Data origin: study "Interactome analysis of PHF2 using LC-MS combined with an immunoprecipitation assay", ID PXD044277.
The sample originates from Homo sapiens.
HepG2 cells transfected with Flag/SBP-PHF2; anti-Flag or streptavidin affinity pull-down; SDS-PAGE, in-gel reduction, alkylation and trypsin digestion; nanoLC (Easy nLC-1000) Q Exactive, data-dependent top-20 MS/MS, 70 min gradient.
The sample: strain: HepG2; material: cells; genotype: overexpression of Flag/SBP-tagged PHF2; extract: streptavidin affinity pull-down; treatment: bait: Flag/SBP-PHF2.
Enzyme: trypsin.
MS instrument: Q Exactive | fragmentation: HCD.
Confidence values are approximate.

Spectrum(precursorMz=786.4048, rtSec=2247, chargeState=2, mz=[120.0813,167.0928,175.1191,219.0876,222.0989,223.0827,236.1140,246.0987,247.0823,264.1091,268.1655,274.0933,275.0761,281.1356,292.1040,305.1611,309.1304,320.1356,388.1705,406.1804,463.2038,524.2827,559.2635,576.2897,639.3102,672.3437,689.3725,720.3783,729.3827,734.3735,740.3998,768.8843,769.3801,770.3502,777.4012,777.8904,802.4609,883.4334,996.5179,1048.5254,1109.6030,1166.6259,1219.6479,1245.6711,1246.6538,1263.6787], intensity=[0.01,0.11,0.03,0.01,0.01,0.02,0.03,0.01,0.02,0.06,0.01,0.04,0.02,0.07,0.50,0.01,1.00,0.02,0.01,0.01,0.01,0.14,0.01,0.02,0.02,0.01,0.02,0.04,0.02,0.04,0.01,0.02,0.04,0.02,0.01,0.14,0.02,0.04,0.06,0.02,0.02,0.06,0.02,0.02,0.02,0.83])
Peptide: NH[Carbamidomethyl]PGLLLMDTTFR
Posterior probability: 70%
Observed mass: 1570.795 Da
Explained peaks: 120.0813 immonium F | 175.1191 y1+ | 268.1655 int(PGL) | 281.1356 a2+ | 292.1040 b2-NH3+ | 305.1611 y2-NH3+ | 309.1304 b2+ | 388.1705 b3-H2O+ | 406.1804 b3+ | 463.2038 b4+ | 524.2827 y4+ | 559.2635 b5-NH3+ | 576.2897 b5+ | 639.3102 y5+ | 672.3437 b6-NH3+ | 689.3725 b6+ | 720.3783 y12-H2O++ | 729.3827 y12++ | 770.3502 y6+ | 777.4012 parent-H2O++ | 777.8904 parent-NH3++ | 802.4609 b7+ | 883.4334 y7+ | 996.5179 y8+ | 1048.5254 b9+ | 1109.6030 y9+ | 1166.6259 y10+ | 1245.6711 y11-H2O+ | 1246.6538 y11-NH3+ | 1263.6787 y11+